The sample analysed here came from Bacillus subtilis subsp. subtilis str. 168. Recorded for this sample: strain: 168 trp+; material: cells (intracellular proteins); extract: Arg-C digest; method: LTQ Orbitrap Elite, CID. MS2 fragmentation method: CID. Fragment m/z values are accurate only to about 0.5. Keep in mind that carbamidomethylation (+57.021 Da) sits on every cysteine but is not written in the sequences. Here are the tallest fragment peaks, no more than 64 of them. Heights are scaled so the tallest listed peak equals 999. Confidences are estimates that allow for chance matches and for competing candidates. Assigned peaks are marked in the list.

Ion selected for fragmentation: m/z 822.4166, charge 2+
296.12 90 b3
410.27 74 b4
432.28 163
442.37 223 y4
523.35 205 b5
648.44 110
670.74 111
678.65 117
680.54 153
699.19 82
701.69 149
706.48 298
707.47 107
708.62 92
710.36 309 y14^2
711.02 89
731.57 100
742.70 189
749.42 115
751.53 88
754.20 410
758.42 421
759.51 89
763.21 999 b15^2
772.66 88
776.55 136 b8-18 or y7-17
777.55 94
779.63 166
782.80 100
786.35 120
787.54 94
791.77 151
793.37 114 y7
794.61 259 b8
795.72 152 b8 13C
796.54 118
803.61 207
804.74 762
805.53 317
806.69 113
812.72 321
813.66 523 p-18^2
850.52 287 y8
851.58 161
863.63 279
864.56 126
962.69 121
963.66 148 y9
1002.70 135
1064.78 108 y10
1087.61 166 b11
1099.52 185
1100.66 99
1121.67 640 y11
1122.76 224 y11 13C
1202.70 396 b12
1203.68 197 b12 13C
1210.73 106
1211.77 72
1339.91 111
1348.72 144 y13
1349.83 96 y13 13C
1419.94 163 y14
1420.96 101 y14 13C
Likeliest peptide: SHANIGTIGHVDHGKT (99%)
Modified residues: none
Chemical formula: C69H110N24O23
Calculated mass: 1642.8176 Da
Intensity explained: 45%
Backbone bonds with an ion: 11 of 15
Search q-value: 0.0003
Protein match: Elongation factor Tu (tuf, P33166)
Organism: Bacillus subtilis
Order not fixed by the main ion series: S1-H2, H10-V11, H13-K15